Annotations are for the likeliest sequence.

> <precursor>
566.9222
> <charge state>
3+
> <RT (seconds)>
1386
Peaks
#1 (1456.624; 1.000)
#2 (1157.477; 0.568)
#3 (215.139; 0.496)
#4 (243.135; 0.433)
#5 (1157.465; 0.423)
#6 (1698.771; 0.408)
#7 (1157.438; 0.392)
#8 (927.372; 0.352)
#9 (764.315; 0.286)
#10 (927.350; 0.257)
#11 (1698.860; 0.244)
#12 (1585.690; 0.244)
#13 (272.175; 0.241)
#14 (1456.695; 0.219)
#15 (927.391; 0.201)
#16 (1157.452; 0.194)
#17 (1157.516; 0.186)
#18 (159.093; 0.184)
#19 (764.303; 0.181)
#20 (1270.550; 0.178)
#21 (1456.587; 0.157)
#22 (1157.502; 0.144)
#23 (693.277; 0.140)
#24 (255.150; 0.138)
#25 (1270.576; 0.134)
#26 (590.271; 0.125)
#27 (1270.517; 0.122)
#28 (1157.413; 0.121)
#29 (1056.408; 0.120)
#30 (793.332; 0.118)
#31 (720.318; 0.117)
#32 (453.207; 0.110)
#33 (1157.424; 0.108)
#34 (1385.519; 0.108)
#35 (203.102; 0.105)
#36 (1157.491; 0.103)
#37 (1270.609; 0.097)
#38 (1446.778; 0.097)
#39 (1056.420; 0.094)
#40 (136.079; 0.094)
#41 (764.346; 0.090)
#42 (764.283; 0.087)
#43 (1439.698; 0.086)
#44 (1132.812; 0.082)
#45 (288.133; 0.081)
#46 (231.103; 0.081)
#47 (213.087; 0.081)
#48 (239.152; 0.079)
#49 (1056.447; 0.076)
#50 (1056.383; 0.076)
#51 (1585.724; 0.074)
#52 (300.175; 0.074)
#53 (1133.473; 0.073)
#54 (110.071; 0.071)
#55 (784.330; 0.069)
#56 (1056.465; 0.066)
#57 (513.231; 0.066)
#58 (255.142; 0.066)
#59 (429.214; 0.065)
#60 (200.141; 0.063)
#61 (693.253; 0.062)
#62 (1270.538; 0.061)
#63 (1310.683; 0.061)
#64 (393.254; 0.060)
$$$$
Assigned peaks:
y3	453.207
y4	590.271
y5	693.277
y6	764.315
y7	927.372
y8	1056.420
y9	1157.465
y10	1270.550
y11	1456.624
y12	1585.690
y12++	793.332
b2	243.135
b3	429.214
y11-NH3++	720.318
y12-H2O++	784.330
a2	215.139
immonium H	110.071
immonium W	159.093
Call: IEWITEYACHRDY [high, 99%]
PTMs: none
Elemental formula: C77H107N19O23S
Precursor mass error: -3.5 ppm
Share of listed intensity explained: 42%
Bonds covered: 10 of 12
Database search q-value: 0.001
From protein: Cation-independent mannose-6-phosphate receptor (IGF2R, P11717)
Residues: 310-322

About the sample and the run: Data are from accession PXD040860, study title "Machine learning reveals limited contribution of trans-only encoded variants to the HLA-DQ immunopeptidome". The sample comes from Homo sapiens. Sample details: run type: fraction series; strain: IHW09072; material: HLA-homozygous B lymphoblastoid cells; medium: RPMI with 15% fetal bovine serum and sodium pyruvate; extract: HLA-DQ-bound peptides (SPVL3 antibody affinity eluate); fraction: RP-HPLC fraction 23. The spectra come from peptides that were not subjected to protease digestion. Spectra from TripleTOF 5600.